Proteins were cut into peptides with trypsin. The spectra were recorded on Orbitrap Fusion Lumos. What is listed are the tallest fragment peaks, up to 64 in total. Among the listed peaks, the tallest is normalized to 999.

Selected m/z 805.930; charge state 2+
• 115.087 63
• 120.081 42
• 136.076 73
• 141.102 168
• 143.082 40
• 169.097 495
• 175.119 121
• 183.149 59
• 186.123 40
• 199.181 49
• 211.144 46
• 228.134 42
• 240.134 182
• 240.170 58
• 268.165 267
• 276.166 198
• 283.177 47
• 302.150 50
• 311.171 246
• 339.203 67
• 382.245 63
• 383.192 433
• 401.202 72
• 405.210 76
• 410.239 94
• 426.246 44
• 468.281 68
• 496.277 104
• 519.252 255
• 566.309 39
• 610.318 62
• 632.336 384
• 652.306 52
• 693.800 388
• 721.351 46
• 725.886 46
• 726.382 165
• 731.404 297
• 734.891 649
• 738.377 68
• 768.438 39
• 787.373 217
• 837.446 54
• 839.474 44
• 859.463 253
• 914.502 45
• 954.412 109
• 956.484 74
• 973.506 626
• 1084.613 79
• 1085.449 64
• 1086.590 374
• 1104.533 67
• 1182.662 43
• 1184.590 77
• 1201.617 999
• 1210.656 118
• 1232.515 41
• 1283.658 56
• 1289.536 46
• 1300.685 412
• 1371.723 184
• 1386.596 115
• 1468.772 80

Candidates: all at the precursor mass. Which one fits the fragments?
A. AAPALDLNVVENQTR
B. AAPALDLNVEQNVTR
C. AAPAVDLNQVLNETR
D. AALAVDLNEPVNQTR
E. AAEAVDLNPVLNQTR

Answer C: AAPAVDLNQVLNETR.

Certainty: firm
Annotated peaks: 1201.617 y10; 734.891 y13 2+; 973.506 y8; 169.097 internal AP; 383.192 internal PAVD; 1300.685 y11; 632.336 y5; 1086.590 y9; 731.404 y6; 268.165 internal PAV; 519.252 y4; 859.463 y7; 311.171 b4; 276.166 y2; 1371.723 y12; 240.134 b3; 141.102 internal AP-CO; 726.382 y13-NH3 2+; 175.119 y1; 496.277 internal PAVDL; 410.239 b5; 1468.772 y13; 1184.590 y10-NH3; 405.210 y3; 956.484 y8-NH3; 339.203 internal APAV; 115.087 a2; 382.245 a5; 610.318 internal PAVDLN; 1283.658 y11-NH3; 283.177 a4; 725.886 y13-H2O 2+; 228.134 internal LN; 143.082 b2